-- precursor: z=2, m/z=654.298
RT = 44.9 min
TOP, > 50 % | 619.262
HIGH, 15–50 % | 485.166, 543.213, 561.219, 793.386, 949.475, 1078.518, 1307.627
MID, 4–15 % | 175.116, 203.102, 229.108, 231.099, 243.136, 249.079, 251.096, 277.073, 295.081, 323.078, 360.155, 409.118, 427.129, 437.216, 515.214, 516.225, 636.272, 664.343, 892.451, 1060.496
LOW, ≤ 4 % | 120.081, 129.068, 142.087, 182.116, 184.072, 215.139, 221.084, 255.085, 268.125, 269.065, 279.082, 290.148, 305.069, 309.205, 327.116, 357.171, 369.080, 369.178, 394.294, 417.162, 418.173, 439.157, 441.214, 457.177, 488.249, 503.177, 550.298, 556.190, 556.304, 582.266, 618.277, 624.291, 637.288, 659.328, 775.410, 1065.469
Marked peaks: no ion series assigned
Top candidate: no confident match
Precursor neutral mass: 1306.581 Da

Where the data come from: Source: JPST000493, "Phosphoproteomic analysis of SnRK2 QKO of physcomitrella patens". Recorded for this sample: organism: Physcomitrella patens. The proteins had been digested by trypsin. Acquisition was done on TripleTOF 5600.